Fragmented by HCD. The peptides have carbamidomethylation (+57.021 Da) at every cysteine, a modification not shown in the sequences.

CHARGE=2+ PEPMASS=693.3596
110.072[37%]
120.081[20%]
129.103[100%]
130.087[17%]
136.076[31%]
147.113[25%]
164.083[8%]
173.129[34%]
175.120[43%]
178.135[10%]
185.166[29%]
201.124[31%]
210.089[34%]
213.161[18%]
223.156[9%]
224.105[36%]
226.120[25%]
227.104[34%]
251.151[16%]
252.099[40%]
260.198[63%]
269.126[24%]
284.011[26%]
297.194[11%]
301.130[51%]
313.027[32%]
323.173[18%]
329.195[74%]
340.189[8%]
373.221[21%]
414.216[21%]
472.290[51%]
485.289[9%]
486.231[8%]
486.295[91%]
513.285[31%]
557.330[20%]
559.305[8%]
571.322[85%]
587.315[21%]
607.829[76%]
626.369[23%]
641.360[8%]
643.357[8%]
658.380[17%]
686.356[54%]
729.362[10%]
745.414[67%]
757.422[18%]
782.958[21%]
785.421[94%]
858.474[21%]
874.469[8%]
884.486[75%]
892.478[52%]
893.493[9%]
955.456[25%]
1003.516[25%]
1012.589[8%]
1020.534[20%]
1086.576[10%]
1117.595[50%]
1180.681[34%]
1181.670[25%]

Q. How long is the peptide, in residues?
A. 13 amino acid residues.

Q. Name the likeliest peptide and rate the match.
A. NGPPQFSTAPEIK
Estimated confidence: firm
Not ruled out: none

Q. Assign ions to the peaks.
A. F immonium = 120.081; y1-H2O = 129.103; y1-NH3 = 130.087; y1 = 147.113; b3-NH3 = 252.099; y2 = 260.198; b3 = 269.126; int. PPQ = 323.173; int. PEI = 340.189; y4 = 486.295; y5 = 557.330; y10²⁺ = 559.305; y11²⁺ = 607.829; y6-NH3 = 641.360; y6 = 658.380; y7 = 745.414; y8-H2O = 874.469; y8 = 892.478; y9-NH3 = 1003.516; y9 = 1020.534; y10 = 1117.595

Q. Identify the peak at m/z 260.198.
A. Ion y2 is the peak at m/z 260.198: the last 2 residues (IK), charge 1+.

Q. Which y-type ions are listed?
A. y1, y2, y4, y5, y6, y7, y8, y9, y10 and y11.

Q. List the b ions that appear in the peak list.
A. b3.

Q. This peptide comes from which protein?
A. CCR4-NOT transcription complex subunit 3 (CNOT3, O75175), residues 523 to 535.